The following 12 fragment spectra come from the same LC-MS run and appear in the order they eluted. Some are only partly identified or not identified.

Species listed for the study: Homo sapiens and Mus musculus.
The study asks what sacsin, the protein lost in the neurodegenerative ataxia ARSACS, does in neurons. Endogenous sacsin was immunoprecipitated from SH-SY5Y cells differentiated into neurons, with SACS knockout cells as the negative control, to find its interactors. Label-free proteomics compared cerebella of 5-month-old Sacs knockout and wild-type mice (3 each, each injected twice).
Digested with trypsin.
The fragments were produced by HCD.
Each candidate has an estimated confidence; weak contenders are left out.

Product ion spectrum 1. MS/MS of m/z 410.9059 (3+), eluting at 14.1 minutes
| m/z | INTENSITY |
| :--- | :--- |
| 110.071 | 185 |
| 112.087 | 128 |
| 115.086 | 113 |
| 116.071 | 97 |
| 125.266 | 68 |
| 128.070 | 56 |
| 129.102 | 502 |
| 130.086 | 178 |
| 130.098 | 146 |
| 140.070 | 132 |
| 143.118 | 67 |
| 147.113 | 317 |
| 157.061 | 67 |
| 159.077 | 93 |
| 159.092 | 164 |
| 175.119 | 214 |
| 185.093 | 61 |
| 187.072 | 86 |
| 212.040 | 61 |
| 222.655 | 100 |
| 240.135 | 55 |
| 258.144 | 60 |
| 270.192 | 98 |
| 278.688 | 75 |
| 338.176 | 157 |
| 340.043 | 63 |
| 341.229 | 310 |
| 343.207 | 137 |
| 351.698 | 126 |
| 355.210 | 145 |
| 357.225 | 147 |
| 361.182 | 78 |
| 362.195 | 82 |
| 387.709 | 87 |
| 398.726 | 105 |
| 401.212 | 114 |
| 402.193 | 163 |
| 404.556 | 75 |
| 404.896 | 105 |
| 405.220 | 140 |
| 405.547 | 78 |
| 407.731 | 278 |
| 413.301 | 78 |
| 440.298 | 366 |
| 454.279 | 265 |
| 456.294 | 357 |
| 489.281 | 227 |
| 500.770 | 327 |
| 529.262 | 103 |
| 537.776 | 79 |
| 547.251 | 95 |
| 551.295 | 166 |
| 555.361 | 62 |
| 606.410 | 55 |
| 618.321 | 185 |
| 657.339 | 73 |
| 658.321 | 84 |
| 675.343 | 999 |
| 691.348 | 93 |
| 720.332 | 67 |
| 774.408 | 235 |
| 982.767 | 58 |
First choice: KKAGAVTSTPNR picked at isotope +1 [toss-up, 40%]; other [toss-up, 60%]
What each peak is: 175.119 -> y1, 675.343 -> y6, 338.176 -> y6++, 774.408 -> y7, 387.709 -> y7++, 551.295 -> y11++, 129.102 -> b2++, 456.294 -> b5, 555.361 -> b6, 657.339 -> y6-H2O, 658.321 -> y6-NH3, 404.896 -> precursor-NH3+++, 112.087 -> imm R-NH3

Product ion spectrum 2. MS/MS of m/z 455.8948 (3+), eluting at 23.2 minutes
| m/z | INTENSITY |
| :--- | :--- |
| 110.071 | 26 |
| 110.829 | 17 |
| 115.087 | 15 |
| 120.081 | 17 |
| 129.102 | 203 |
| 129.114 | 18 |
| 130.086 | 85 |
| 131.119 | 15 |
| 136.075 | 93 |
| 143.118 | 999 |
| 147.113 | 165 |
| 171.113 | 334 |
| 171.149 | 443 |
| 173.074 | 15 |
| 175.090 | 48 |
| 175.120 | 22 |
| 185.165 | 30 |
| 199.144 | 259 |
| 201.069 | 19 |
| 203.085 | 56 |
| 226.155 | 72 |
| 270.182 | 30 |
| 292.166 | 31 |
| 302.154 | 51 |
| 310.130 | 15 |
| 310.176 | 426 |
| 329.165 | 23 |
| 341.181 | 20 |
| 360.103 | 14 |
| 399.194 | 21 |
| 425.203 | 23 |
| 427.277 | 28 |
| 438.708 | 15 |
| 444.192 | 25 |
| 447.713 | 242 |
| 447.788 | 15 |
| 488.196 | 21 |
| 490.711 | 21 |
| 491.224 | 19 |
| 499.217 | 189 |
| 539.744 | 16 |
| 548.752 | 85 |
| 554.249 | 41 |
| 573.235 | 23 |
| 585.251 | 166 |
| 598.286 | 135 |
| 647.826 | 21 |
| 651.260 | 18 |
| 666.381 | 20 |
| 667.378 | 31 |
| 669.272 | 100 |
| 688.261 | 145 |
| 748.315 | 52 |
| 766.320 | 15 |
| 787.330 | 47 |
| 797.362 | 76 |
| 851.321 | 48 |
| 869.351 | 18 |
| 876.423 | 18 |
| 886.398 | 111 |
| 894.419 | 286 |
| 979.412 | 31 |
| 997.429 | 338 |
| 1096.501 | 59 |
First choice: AVVVCPKDEDYK [near certain, 99%]
Cleavages seen: 11 of 11; Stretches of unproven order: none
What each peak is: 147.113 -> y1, 310.176 -> y2, 425.203 -> y3, 554.249 -> y4, 669.272 -> y5, 797.362 -> y6, 894.419 -> y7, 447.713 -> y7++, 997.429 -> y8, 499.217 -> y8++, 1096.501 -> y9, 548.752 -> y9++, 598.286 -> y10++, 399.194 -> y10+++, 647.826 -> y11++, 171.113 -> b2, 270.182 -> b3, 129.102 -> y1-H2O, 130.086 -> y1-NH3, 292.166 -> y2-H2O, 651.260 -> y5-H2O, 438.708 -> y7-H2O++, 979.412 -> y8-H2O, 539.744 -> y9-H2O++, 143.118 -> a2, 171.149 -> internal-VV-CO, 173.074 -> internal-CP-CO, 175.090 -> internal-VC-CO, 199.144 -> internal-VV, 201.069 -> internal-CP, 203.085 -> internal-VC, 226.155 -> internal-PK, 302.154 -> internal-VVC, 329.165 -> internal-CPK, 341.181 -> internal-PKD, 360.103 -> internal-DED, 444.192 -> internal-CPKD, 488.196 -> internal-KDED, 585.251 -> internal-PKDED, 748.315 -> internal-PKDEDY, 136.075 -> imm Y

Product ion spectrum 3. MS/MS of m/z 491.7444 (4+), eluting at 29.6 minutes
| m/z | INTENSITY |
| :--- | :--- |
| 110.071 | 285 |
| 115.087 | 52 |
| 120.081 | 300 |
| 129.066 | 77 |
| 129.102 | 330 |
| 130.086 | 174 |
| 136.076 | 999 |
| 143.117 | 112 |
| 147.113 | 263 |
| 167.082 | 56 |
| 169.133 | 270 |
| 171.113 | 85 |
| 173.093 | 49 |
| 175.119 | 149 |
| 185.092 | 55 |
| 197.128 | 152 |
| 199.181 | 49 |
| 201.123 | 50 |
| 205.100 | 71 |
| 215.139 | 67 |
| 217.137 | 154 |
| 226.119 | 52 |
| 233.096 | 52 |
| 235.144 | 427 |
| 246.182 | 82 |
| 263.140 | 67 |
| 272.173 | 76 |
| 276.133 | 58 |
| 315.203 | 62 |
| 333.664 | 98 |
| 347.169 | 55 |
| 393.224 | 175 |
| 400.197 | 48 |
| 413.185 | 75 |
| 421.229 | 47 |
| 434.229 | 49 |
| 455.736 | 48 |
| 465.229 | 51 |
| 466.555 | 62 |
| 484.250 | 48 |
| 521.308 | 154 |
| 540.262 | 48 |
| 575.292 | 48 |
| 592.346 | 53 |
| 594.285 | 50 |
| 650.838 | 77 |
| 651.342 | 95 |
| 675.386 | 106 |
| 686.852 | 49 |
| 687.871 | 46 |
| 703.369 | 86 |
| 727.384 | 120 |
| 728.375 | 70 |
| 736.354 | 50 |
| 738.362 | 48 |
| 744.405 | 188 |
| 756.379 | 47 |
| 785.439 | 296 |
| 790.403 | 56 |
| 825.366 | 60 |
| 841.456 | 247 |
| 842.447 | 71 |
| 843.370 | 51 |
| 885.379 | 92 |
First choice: YVHKDETMTPST[Dehydrated]AFQVK [long shot, 35%]; other [likely, 65%]
What each peak is: 147.113 -> y1, 246.182 -> y2, 521.308 -> y4, 592.346 -> y5, 675.386 -> y6, 263.140 -> b2, 400.197 -> b3, 129.102 -> y1-H2O, 130.086 -> y1-NH3, 744.405 -> y7-H2O, 841.456 -> y8-H2O, 842.447 -> y8-NH3, 421.229 -> y8-H2O++, 235.144 -> a2, 167.082 -> internal-PS-H2O, 185.092 -> internal-PS, 205.100 -> internal-TM-CO, 233.096 -> internal-TM, 276.133 -> internal-FQ, 347.169 -> internal-AFQ, 110.071 -> imm H, 120.081 -> imm F, 136.076 -> imm Y

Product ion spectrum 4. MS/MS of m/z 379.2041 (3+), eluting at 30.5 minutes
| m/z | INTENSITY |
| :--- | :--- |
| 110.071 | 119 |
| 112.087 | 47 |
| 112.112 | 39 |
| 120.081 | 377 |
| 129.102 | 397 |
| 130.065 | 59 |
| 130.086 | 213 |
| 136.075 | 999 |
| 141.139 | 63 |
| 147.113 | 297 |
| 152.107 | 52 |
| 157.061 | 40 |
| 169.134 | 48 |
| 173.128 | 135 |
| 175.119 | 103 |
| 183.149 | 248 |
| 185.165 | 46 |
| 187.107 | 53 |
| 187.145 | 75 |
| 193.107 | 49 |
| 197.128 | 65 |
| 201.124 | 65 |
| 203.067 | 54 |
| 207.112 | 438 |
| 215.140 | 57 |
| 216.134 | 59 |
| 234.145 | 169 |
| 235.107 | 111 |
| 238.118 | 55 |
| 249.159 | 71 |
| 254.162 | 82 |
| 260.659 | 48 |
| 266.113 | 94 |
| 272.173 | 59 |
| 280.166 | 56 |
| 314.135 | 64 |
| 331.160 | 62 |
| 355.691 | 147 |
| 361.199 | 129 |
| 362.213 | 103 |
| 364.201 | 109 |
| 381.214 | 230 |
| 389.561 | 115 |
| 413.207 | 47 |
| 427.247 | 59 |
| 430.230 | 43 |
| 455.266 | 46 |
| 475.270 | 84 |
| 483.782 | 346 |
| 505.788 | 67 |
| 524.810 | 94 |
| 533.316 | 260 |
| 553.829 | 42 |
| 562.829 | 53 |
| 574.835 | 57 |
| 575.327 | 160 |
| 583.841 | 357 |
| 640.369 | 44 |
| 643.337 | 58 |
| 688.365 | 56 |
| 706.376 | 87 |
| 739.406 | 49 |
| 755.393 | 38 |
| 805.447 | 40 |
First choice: KSDVET[Dehydrated]IFSK [likely, 65%]; KSDVE[Dehydrated]TIFSK [long shot, 25%]
What each peak is for the leading candidate: 147.113 -> y1, 234.145 -> y2, 381.214 -> y3, 706.376 -> y6, 805.447 -> y7, 216.134 -> b2, 331.160 -> b3, 430.230 -> b4, 755.393 -> b7, 129.102 -> y1-H2O, 130.086 -> y1-NH3, 280.166 -> y5-H2O++, 688.365 -> y6-H2O, 314.135 -> b3-NH3, 413.207 -> b4-NH3, 120.081 -> imm F

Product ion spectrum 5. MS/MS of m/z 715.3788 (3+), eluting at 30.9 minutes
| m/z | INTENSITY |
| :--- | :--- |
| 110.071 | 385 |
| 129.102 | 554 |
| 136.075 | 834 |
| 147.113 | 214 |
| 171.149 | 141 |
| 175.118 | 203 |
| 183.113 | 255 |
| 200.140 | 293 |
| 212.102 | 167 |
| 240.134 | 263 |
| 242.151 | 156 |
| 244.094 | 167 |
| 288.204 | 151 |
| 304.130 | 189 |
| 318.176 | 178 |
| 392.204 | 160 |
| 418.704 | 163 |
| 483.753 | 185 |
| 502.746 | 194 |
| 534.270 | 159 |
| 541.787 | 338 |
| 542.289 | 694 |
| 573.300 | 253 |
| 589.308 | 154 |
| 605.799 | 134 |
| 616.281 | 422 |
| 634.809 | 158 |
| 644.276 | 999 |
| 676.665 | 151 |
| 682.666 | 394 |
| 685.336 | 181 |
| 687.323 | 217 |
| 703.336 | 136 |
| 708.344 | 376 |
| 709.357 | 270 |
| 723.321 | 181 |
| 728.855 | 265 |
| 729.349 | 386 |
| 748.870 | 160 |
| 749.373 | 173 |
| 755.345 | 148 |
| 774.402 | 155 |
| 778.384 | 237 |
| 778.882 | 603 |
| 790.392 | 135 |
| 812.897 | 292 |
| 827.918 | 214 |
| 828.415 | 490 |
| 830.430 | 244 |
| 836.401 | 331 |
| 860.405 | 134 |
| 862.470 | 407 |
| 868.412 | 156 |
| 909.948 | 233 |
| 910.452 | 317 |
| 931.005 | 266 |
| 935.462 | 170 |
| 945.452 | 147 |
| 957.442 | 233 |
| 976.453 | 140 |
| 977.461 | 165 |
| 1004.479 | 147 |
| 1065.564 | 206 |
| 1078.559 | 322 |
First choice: NPAHPVRGHVPLIAVC[Carbamidomethyl]DYK picked at isotope +1 [likely, 75%]; other [long shot, 25%]
What each peak is: 147.113 -> y1, 755.345 -> y6, 868.412 -> y7, 1078.559 -> y9, 589.308 -> y10++, 862.470 -> y15++, 931.005 -> y16++, 212.102 -> b2, 483.753 -> b9++, 1065.564 -> b10, 129.102 -> y1-H2O, 573.300 -> b11-NH3++, 709.357 -> precursor-NH3+++, 110.071 -> imm H, 136.075 -> imm Y

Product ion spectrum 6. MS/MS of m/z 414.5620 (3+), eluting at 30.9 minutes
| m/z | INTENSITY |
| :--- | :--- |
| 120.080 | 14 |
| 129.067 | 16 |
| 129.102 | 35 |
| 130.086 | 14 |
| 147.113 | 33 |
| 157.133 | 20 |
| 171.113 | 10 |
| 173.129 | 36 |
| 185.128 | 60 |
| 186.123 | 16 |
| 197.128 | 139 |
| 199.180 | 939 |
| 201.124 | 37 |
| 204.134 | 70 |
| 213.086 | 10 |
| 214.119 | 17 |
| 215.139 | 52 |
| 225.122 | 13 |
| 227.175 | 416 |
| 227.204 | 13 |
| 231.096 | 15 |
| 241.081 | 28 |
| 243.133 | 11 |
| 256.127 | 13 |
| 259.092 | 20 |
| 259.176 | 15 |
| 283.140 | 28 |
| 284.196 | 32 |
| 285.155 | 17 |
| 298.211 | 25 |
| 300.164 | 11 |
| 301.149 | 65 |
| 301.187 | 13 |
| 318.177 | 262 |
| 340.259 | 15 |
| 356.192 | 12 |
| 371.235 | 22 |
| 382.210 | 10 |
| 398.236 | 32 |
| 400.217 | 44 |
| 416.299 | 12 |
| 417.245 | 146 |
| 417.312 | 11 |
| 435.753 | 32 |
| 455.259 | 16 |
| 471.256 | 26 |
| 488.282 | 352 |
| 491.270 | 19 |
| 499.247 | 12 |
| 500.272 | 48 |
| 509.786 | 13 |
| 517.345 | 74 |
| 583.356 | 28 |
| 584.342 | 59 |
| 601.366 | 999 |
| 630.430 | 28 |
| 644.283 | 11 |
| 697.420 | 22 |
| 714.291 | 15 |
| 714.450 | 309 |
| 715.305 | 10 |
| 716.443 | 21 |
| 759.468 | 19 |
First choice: ELEEE[Dehydrated]ITLRK [long shot, 20%]; ELEE[Dehydrated]EITLRK [long shot, 15%]; other [likely, 65%]
What each peak is for the leading candidate: 147.113 -> y1, 416.299 -> y3, 517.345 -> y4, 259.176 -> y4++, 630.430 -> y5, 371.235 -> y6++, 435.753 -> y7++, 500.272 -> y8++, 243.133 -> b2, 129.102 -> y1-H2O, 130.086 -> y1-NH3, 491.270 -> y8-H2O++, 225.122 -> b2-H2O, 215.139 -> a2

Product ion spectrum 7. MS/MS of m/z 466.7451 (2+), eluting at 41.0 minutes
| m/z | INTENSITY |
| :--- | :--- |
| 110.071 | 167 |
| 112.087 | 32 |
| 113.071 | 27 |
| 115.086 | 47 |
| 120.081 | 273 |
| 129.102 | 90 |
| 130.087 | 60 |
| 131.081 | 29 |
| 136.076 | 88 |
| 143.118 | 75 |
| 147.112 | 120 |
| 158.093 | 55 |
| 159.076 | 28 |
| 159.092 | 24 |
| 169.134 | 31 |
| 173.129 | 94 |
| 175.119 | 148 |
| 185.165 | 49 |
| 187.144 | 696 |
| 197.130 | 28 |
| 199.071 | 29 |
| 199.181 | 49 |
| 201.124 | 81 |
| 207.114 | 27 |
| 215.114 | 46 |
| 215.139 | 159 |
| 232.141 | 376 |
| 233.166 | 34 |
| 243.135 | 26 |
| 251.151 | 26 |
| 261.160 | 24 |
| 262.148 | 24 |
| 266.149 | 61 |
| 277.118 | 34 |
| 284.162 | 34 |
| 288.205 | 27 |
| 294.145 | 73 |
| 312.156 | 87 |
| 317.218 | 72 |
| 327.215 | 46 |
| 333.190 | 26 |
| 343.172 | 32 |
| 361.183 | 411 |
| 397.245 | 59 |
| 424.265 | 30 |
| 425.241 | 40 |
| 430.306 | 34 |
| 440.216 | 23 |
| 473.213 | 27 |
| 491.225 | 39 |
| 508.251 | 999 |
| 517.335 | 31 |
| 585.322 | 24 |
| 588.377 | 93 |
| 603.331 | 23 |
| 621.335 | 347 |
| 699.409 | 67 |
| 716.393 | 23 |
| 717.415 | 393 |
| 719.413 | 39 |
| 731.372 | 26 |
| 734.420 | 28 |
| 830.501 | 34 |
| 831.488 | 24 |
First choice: ES[Dehydrated]LLFEGR [toss-up, 50%]; E[Dehydrated]SLLFEGR [toss-up, 40%]
What each peak is for the leading candidate: 175.119 -> y1, 232.141 -> y2, 361.183 -> y3, 508.251 -> y4, 621.335 -> y5, 734.420 -> y6, 199.071 -> b2, 312.156 -> b3, 425.241 -> b4, 158.093 -> y1-NH3, 215.114 -> y2-NH3, 343.172 -> y3-H2O, 491.225 -> y4-NH3, 603.331 -> y5-H2O, 294.145 -> b3-H2O, 284.162 -> a3, 397.245 -> a4, 233.166 -> internal-LF-CO, 261.160 -> internal-LF, 277.118 -> internal-FE, 112.087 -> imm R-NH3, 120.081 -> imm F

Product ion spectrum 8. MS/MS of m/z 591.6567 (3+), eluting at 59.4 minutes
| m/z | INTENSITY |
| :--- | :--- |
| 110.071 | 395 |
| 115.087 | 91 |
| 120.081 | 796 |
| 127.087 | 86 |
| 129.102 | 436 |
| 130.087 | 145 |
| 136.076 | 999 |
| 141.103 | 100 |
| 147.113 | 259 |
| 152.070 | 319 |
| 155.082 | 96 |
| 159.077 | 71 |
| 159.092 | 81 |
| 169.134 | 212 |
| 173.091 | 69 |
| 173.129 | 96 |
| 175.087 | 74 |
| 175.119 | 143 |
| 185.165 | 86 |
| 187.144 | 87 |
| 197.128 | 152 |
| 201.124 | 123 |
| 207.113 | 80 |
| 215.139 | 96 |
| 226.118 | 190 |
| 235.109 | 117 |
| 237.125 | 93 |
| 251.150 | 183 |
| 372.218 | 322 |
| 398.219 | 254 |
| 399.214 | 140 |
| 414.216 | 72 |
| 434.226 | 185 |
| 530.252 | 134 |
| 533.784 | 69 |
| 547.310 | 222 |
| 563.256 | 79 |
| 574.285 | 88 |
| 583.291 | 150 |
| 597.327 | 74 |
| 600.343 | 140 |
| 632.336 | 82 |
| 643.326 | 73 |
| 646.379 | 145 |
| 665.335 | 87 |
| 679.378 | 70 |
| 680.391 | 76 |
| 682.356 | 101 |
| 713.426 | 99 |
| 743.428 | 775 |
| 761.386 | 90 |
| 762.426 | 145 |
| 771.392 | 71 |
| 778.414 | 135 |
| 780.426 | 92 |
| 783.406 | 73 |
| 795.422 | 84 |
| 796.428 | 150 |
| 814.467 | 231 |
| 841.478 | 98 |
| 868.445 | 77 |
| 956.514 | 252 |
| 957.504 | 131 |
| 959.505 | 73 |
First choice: IHFP[Oxidation]LATYAPVISAEK [likely, 65%]; other [long shot, 35%]
What each peak is: 147.113 -> y1, 434.226 -> y4, 547.310 -> y5, 646.379 -> y6, 743.428 -> y7, 372.218 -> y7++, 814.467 -> y8, 251.150 -> b2, 398.219 -> b3, 796.428 -> b7, 959.505 -> b8, 129.102 -> y1-H2O, 130.087 -> y1-NH3, 679.378 -> y13-H2O++, 155.082 -> internal-AT-H2O, 159.077 -> internal-SA, 169.134 -> internal-PV-CO, 173.091 -> internal-AT, 173.129 -> internal-IS-CO, 197.128 -> internal-PV, 201.124 -> internal-IS, 207.113 -> internal-YA-CO, 235.109 -> internal-YA, 597.327 -> internal-PVISAE, 110.071 -> imm H, 120.081 -> imm F, 136.076 -> imm Y

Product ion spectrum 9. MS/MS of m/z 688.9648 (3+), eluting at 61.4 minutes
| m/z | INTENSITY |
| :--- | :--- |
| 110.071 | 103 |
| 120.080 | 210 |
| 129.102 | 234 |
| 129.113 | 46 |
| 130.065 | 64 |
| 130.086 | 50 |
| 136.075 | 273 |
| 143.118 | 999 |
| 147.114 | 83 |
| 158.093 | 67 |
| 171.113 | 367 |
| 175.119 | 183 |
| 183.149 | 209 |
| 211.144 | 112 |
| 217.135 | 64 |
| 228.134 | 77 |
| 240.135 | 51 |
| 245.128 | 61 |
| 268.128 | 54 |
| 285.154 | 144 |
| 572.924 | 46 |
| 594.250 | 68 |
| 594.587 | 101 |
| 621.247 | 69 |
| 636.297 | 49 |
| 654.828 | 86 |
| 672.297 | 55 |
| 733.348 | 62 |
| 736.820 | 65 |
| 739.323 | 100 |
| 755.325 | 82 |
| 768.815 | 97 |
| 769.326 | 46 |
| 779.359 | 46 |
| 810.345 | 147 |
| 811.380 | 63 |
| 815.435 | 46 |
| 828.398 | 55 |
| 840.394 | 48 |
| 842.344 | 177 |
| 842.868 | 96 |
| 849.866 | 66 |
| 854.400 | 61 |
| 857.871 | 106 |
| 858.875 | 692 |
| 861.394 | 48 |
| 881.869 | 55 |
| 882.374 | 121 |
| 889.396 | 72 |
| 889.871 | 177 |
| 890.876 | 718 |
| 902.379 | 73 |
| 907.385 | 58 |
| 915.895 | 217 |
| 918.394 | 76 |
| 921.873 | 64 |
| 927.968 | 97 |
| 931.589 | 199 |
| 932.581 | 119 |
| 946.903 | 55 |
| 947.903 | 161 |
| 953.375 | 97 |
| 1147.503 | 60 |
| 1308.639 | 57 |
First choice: GLNPFERDSM[Oxidation]YSQMW[Dioxidation]R [long shot, 20%]; GLNPFERDSM[Oxidation]YSQM[Dioxidation]WR [long shot, 15%]; other [likely, 65%]
What each peak is for the leading candidate: 175.119 -> y1, 739.323 -> y5, 902.379 -> y6, 768.815 -> y11++, 842.344 -> y12++, 890.876 -> y13++, 594.250 -> y13+++, 947.903 -> y14++, 171.113 -> b2, 285.154 -> b3, 158.093 -> y1-NH3, 736.820 -> y11-CH4SO++, 810.345 -> y12-CH4SO++, 858.875 -> y13-CH4SO++, 881.869 -> y13-H2O++, 882.374 -> y13-NH3++, 915.895 -> y14-CH4SO++, 268.128 -> b3-NH3, 143.118 -> a2, 217.135 -> internal-PF-CO, 228.134 -> internal-LN, 245.128 -> internal-PF, 120.080 -> imm F, 129.113 -> imm R, 136.075 -> imm Y, 594.587 -> y13+++ M+1

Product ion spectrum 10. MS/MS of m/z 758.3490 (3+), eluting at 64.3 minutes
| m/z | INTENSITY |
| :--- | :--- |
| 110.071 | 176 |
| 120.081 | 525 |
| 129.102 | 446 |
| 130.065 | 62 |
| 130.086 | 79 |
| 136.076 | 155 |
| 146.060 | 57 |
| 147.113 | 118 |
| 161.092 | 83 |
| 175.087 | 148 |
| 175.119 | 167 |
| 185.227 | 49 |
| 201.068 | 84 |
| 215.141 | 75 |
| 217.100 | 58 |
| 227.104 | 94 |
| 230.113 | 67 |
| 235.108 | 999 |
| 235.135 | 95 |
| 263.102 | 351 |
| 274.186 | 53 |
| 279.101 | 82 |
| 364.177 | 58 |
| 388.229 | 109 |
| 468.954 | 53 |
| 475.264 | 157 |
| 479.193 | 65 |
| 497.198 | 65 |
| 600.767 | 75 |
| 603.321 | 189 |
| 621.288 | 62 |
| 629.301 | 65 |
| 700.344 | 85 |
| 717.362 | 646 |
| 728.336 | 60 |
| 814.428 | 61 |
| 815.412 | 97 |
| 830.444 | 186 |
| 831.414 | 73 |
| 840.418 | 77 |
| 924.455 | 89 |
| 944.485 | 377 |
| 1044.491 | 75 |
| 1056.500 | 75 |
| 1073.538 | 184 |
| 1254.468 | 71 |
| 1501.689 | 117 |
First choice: DFFSM[Oxidation]KPEW[Oxidation]ENLNQSNVR [toss-up, 55%]; DFFSM[Oxidation]KP[Oxidation]EWENLNQSNVR [long shot, 15%]; other [long shot, 30%]
What each peak is for the leading candidate: 175.119 -> y1, 274.186 -> y2, 388.229 -> y3, 475.264 -> y4, 603.321 -> y5, 717.362 -> y6, 830.444 -> y7, 944.485 -> y8, 1073.538 -> y9, 1501.689 -> y12, 815.412 -> y13++, 263.102 -> b2, 497.198 -> b4, 600.767 -> b9++, 700.344 -> y6-NH3, 1056.500 -> y9-NH3, 629.301 -> y10-H2O++, 479.193 -> b4-H2O, 235.108 -> a2, 227.104 -> internal-PE, 120.081 -> imm F

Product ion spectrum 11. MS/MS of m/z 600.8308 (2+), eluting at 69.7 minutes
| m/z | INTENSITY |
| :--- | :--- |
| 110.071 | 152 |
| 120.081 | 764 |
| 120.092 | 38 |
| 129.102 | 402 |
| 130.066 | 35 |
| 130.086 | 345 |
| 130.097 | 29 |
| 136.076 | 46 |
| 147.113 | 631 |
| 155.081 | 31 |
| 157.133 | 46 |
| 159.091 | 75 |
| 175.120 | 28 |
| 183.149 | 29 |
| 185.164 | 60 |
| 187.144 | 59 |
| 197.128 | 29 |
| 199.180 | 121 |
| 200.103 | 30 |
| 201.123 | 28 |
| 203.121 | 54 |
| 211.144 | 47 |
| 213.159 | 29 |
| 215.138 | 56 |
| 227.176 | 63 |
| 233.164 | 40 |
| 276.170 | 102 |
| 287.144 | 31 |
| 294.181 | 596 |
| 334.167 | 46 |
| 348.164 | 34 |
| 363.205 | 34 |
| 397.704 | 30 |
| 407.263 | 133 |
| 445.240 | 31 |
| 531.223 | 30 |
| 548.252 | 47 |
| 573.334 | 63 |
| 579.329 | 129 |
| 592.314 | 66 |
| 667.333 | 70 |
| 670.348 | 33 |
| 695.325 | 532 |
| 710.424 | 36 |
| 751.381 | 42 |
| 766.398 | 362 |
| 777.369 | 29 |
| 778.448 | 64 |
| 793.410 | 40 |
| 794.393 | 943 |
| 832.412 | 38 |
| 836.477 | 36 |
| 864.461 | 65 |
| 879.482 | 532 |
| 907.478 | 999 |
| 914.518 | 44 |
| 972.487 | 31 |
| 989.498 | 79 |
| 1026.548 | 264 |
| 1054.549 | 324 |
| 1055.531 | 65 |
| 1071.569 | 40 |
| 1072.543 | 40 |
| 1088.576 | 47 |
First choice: [Carbamyl]-SRGFGFVLFK [likely, 70%]; other [long shot, 30%]
What each peak is: 147.113 -> y1, 294.181 -> y2, 407.263 -> y3, 710.424 -> y6, 914.518 -> y8, 287.144 -> b2, 548.252 -> b5, 695.325 -> b6, 348.164 -> b6++, 794.393 -> b7, 397.704 -> b7++, 907.478 -> b8, 1054.549 -> b9, 129.102 -> y1-H2O, 130.086 -> y1-NH3, 276.170 -> y2-H2O, 531.223 -> b5-NH3, 777.369 -> b7-NH3, 445.240 -> b8-H2O++, 667.333 -> a6, 766.398 -> a7, 879.482 -> a8, 1026.548 -> a9, 592.314 -> precursor-NH3++, 185.164 -> internal-VL-CO, 213.159 -> internal-VL, 120.081 -> imm F

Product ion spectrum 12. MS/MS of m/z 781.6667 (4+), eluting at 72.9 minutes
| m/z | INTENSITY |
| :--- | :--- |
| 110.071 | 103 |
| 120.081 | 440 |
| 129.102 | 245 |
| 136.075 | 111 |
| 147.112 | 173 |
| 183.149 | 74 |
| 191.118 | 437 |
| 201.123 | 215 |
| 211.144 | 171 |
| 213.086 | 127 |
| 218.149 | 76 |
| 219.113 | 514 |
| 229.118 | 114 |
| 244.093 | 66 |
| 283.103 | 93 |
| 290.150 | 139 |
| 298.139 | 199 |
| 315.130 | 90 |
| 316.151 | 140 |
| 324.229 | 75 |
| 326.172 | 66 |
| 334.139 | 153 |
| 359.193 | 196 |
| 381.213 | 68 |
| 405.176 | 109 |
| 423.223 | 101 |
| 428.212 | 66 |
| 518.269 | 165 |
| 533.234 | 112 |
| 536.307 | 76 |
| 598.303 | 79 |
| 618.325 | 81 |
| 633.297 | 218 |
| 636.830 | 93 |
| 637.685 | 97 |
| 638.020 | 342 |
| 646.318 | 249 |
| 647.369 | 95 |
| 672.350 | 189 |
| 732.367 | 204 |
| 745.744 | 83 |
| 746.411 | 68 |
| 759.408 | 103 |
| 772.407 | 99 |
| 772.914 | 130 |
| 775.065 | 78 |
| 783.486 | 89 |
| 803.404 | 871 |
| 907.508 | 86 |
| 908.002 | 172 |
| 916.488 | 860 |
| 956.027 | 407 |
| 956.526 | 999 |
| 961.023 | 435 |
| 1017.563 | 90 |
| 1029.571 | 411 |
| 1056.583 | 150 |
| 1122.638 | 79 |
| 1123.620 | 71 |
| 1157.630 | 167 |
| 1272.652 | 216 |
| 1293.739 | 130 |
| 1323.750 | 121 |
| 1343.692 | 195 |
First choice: AFFADLPDPLIPYSLHPELLEAAKIPDK picked at isotope +3 [very likely, 90%]
Cleavages seen: 7 of 27; Stretches of unproven order: A1-F2, F3-D8, P9-L10, P12-H16, P17-I25, P26-D27
What each peak is: 147.112 -> y1, 359.193 -> y3, 1323.750 -> y12, 961.023 -> y17++, 1017.563 -> y18++, 1122.638 -> y20++, 219.113 -> b2, 129.102 -> y1-H2O, 191.118 -> a2, 324.229 -> internal-PLI, 326.172 -> internal-DLP, 334.139 -> internal-FAD, 423.223 -> internal-LPDP, 536.307 -> internal-PDPLI, 110.071 -> imm H, 120.081 -> imm F, 136.075 -> imm Y